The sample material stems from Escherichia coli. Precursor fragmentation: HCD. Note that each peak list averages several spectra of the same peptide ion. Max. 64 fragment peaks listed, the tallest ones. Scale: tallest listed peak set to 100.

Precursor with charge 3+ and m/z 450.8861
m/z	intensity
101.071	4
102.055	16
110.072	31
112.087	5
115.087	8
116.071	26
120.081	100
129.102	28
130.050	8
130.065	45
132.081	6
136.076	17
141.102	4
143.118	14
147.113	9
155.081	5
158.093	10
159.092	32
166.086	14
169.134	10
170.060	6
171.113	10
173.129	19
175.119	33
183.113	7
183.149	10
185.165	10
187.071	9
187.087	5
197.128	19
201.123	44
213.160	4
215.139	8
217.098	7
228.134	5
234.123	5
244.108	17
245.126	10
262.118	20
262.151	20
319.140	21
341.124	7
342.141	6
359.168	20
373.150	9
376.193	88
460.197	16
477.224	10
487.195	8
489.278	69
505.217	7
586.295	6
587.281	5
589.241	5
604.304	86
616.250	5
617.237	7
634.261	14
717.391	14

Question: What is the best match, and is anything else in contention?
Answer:
1. FNGWELDINSR | secure, 99%

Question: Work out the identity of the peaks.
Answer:
imm E: 102.055
imm R-NH3: 112.087
imm F: 120.081
y1-NH3: 158.093
imm W: 159.092
y1: 175.119
IN internal: 228.134
a2: 234.123
b2-H2O: 244.108
y2-NH3: 245.126
b2: 262.118
y2: 262.151
b3: 319.140
y3-NH3: 359.168
GWE internal: 373.150
y3: 376.193
a4: 477.224
NGWE internal: 487.195
y4: 489.278
b4: 505.217
y5-H2O: 586.295
y5-NH3: 587.281
y5: 604.304
b5-H2O: 616.250
b5-NH3: 617.237
b5: 634.261
y6: 717.391